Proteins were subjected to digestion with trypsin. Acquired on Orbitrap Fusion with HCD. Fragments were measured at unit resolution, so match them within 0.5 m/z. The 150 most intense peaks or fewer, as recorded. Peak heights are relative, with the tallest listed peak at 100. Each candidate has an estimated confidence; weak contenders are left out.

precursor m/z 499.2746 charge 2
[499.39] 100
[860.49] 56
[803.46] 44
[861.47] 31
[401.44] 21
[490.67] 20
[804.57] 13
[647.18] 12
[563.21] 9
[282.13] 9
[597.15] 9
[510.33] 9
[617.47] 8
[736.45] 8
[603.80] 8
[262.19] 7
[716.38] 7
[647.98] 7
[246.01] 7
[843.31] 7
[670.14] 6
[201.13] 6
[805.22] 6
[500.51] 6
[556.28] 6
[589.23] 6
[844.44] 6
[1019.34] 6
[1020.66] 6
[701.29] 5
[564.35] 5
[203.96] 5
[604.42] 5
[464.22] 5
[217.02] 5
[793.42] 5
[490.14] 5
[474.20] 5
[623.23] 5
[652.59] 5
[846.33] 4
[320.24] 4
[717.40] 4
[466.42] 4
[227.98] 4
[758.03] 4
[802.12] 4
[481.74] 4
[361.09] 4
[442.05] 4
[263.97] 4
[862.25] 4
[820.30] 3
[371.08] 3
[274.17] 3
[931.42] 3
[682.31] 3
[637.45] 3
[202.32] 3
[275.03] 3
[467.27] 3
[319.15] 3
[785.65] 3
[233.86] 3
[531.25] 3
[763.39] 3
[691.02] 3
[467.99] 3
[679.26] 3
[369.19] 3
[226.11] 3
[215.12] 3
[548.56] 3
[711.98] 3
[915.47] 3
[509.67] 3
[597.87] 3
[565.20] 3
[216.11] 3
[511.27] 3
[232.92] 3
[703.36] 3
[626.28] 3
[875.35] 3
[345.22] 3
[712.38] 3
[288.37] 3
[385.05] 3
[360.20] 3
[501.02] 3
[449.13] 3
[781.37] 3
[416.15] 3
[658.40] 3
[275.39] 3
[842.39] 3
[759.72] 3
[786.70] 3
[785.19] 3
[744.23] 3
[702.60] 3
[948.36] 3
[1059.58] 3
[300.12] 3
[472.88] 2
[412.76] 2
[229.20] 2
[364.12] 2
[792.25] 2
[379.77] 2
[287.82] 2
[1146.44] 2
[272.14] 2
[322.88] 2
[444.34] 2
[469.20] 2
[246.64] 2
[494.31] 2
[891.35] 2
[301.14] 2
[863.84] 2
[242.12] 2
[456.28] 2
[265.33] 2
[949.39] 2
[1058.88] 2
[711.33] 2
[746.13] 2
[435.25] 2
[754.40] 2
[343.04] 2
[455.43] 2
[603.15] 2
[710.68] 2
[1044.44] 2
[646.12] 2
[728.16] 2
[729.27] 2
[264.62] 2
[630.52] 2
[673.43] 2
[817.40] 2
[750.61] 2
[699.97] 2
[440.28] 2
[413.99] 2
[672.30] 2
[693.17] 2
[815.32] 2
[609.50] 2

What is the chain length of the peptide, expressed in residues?
Residue count: 9.

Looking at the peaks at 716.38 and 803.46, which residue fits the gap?
A gap of 87.08 fits serine (S), residue mass 87.03.

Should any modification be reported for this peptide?
No, nothing to report.

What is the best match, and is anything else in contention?
HGSVTDLLR - 99%

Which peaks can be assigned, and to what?
282.13 b3 | 401.44 y3 | 464.22 b5-H2O | 490.67 precursor-H2O++ | 597.15 b6 | 617.47 y5 | 716.38 y6 | 717.40 y6 iso1 | 803.46 y7 | 804.57 y7 iso1 | 860.49 y8 | 861.47 y8 iso1

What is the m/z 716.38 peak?
m/z 716.38 = y6; the last 6 residues (VTDLLR), charge 1+.

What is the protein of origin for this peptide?
Probable disease resistance RPP8-like protein 2 (RPP8L2, P0C8S1), residues 682 to 690 (shared; other genes: 9).

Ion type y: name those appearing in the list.
y3, y5, y6, y7 and y8.

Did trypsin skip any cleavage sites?
The peptide contains none.